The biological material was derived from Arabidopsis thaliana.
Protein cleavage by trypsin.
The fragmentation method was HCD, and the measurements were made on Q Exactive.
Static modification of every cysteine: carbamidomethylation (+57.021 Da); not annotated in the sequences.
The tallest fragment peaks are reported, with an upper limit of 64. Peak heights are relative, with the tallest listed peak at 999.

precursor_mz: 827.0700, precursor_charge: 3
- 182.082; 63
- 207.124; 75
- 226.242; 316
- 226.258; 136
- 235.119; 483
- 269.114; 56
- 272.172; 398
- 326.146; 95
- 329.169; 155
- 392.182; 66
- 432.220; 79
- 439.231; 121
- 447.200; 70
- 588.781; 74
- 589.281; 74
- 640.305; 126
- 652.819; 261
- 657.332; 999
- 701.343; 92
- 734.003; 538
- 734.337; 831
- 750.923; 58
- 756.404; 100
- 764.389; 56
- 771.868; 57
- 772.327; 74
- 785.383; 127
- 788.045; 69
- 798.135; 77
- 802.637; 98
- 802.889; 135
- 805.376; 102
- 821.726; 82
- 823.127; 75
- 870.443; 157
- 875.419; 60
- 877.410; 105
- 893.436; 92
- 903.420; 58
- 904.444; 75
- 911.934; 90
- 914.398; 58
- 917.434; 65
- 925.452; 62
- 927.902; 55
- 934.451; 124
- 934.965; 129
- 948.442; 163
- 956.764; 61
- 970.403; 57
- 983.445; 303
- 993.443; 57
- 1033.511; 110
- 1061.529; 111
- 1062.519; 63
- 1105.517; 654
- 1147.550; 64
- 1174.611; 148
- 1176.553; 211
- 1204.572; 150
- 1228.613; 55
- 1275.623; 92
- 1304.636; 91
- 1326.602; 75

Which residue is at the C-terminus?
Lysine, symbol K.

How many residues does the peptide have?
It contains 23 residues.

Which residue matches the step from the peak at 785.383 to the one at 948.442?
The two peaks differ by 163.059; this matches tyrosine (Y), residue mass 163.063.

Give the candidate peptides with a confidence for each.
#1 AKGNEDVAYLDVGNYNVPQGNNK	secure

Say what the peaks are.
657.33: y6, 1176.55: b11, 948.44: b9, 870.44: y8, 329.17: y6++, 1204.57: y11, 785.38: b8, 640.31: y6-NH3, 439.23: NVPQ internal, 1061.53: b10, 1033.51: y9, 805.38: b15++, 756.40: y7, 1275.62: b12, 911.93: b17++, 432.22: y4, 589.28: b11++ M+1, 588.78: b11++, 392.18: YLD internal, 1147.55: y10, 903.42: b17-NH3++